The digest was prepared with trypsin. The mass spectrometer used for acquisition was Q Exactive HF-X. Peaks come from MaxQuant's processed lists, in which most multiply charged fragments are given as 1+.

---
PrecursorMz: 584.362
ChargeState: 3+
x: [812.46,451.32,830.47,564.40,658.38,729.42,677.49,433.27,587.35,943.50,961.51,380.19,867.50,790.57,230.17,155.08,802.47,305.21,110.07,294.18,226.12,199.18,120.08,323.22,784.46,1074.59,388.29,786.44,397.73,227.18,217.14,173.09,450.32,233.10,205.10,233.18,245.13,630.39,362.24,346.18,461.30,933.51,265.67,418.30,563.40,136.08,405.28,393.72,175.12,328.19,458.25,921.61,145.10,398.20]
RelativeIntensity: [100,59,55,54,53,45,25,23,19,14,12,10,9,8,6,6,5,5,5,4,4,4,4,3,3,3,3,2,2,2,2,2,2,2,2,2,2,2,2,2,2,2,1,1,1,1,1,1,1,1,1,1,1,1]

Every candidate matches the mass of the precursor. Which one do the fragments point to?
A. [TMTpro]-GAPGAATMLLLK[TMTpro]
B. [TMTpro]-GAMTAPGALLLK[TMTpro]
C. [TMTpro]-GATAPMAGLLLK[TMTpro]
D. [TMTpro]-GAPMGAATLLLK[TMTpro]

[TMTpro]-GAPGAATMLLLK[TMTpro], labeled A.

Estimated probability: 99%
Fragment annotation: 451.32 is y1 +K[TMTpro]; 564.40 is y2 +L; 677.49 is y3 +L; 790.57 is y4 +L; 921.61 is y5 +M; 362.24 is b1 +[TMTpro]-G; 433.27 is b2 +A; 587.35 is b4 +PG; 658.38 is b5 +A; 729.42 is b6 +A; 830.47 is b7 +T; 961.51 is b8 +M; 1074.59 is b9 +L; 812.46 is b7-H2O; 943.50 is b8-H2O; 405.28 is a2; 630.39 is a5; 802.47 is a7; 933.51 is a8; 145.10 is internal AT-CO; 155.08 is internal PG; 173.09 is internal AT; 199.18 is internal LL-CO; 205.10 is internal TM-CO; 217.14 is internal ML-CO; 226.12 is internal APG; 227.18 is internal LL; 233.10 is internal TM; 245.13 is internal ML; 346.18 is internal TML; 398.20 is internal PGAAT; 305.21 is intact tag